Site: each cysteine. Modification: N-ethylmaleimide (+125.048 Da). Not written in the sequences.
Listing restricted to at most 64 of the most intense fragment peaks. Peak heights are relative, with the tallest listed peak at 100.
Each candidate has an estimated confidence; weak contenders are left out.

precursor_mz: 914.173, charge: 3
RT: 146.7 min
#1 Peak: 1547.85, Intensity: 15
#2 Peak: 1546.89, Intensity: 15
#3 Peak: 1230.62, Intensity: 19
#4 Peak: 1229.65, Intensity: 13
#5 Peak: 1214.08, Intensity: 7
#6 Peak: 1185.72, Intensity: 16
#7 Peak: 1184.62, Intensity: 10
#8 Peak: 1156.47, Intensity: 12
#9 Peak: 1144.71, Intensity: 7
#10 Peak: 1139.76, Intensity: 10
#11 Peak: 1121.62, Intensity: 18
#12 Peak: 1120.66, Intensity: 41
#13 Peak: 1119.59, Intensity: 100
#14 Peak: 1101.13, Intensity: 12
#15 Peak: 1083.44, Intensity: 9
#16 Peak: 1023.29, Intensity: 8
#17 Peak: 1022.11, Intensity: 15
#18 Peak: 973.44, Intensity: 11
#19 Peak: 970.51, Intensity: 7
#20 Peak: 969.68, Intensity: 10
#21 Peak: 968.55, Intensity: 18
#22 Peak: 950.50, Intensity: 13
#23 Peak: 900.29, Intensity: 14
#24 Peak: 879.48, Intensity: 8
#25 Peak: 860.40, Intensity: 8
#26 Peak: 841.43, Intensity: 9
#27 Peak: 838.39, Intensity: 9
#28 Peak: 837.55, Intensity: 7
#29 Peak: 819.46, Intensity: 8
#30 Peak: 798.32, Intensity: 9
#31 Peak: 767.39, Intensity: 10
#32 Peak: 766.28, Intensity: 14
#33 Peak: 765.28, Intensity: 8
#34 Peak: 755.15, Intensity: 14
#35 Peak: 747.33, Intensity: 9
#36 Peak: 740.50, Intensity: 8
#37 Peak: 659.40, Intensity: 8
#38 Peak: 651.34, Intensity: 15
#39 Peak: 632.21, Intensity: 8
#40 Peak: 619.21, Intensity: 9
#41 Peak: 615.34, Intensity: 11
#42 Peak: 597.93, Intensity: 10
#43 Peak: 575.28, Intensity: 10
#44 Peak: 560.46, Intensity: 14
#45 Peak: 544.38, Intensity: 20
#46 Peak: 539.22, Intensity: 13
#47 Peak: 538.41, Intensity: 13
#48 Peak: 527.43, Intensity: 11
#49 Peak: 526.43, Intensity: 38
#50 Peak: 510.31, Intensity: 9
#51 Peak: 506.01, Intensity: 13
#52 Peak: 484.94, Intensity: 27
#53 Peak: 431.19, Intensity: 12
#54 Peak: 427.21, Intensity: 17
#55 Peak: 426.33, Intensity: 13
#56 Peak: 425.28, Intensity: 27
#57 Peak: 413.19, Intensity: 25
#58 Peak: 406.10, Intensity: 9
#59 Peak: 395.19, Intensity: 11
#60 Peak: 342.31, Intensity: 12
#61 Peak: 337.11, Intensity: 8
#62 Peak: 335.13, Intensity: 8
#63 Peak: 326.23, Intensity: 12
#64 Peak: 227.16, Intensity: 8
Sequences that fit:
1) [+42.0106]-ISTSLPVLDLIDAIQPGSINYDLLK - 0.35
Neutral mass: 2739.497 Da
Explained peaks:
#1 Peak: 1547.85, Intensity: 15 "y(14)+ isotope"
#2 Peak: 1546.89, Intensity: 15 "y(14)+"
#3 Peak: 1230.62, Intensity: 19 "y(11)-NH3+"
#4 Peak: 1229.65, Intensity: 13 "y(11)-H2O+"
#5 Peak: 1214.08, Intensity: 7 "n/a"
#6 Peak: 1185.72, Intensity: 16 "n/a"
#7 Peak: 1184.62, Intensity: 10 "b(22)++"
#8 Peak: 1156.47, Intensity: 12 "n/a"
#9 Peak: 1144.71, Intensity: 7 "n/a"
#10 Peak: 1139.76, Intensity: 10 "n/a"
#11 Peak: 1121.62, Intensity: 18 "n/a"
#12 Peak: 1120.66, Intensity: 41 "y(10)+ isotope"
#13 Peak: 1119.59, Intensity: 100 "y(10)+"
#14 Peak: 1101.13, Intensity: 12 "n/a"
#15 Peak: 1083.44, Intensity: 9 "n/a"
#16 Peak: 1023.29, Intensity: 8 "n/a"
#17 Peak: 1022.11, Intensity: 15 "n/a"
#18 Peak: 973.44, Intensity: 11 "n/a"
#19 Peak: 970.51, Intensity: 7 "n/a"
#20 Peak: 969.68, Intensity: 10 "b(9)+ isotope"
#21 Peak: 968.55, Intensity: 18 "b(9)+"
#22 Peak: 950.50, Intensity: 13 "b(9)-H2O+"
#23 Peak: 900.29, Intensity: 14 "n/a"
#24 Peak: 879.48, Intensity: 8 "b(17)-H2O++"
#25 Peak: 860.40, Intensity: 8 "y(7)-H2O+ or b(16)++"
#26 Peak: 841.43, Intensity: 9 "n/a"
#27 Peak: 838.39, Intensity: 9 "n/a"
#28 Peak: 837.55, Intensity: 7 "n/a"
#29 Peak: 819.46, Intensity: 8 "n/a"
#30 Peak: 798.32, Intensity: 9 "n/a"
#31 Peak: 767.39, Intensity: 10 "n/a"
#32 Peak: 766.28, Intensity: 14 "n/a"
#33 Peak: 765.28, Intensity: 8 "y(6)+"
#34 Peak: 755.15, Intensity: 14 "n/a"
#35 Peak: 747.33, Intensity: 9 "y(6)-H2O+ or b(14)++"
#36 Peak: 740.50, Intensity: 8 "b(7)+"
#37 Peak: 659.40, Intensity: 8 "n/a"
#38 Peak: 651.34, Intensity: 15 "y(5)+"
#39 Peak: 632.21, Intensity: 8 "n/a"
#40 Peak: 619.21, Intensity: 9 "n/a"
#41 Peak: 615.34, Intensity: 11 "n/a"
#42 Peak: 597.93, Intensity: 10 "n/a"
#43 Peak: 575.28, Intensity: 10 "n/a"
#44 Peak: 560.46, Intensity: 14 "y(10)++"
#45 Peak: 544.38, Intensity: 20 "b(5)+"
#46 Peak: 539.22, Intensity: 13 "n/a"
#47 Peak: 538.41, Intensity: 13 "n/a"
#48 Peak: 527.43, Intensity: 11 "b(5)-H2O+ isotope"
#49 Peak: 526.43, Intensity: 38 "b(5)-H2O+"
#50 Peak: 510.31, Intensity: 9 "n/a"
#51 Peak: 506.01, Intensity: 13 "n/a"
#52 Peak: 484.94, Intensity: 27 "n/a"
#53 Peak: 431.19, Intensity: 12 "b(4)+"
#54 Peak: 427.21, Intensity: 17 "n/a"
#55 Peak: 426.33, Intensity: 13 "n/a"
#56 Peak: 425.28, Intensity: 27 "n/a"
#57 Peak: 413.19, Intensity: 25 "b(4)-H2O+"
#58 Peak: 406.10, Intensity: 9 "n/a"
#59 Peak: 395.19, Intensity: 11 "n/a"
#60 Peak: 342.31, Intensity: 12 "n/a"
#61 Peak: 337.11, Intensity: 8 "n/a"
#62 Peak: 335.13, Intensity: 8 "n/a"
#63 Peak: 326.23, Intensity: 12 "b(3)-H2O+ or y(5)++"
#64 Peak: 227.16, Intensity: 8 "n/a"

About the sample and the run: The study covers Homo sapiens and Mus musculus. Recorded for this sample: extract: in-gel tryptic digest. Protease: trypsin. MS2 spectra: HCD, acquired on Orbitrap Fusion Lumos. Fragment masses are of low resolution, good to about 0.5 m/z.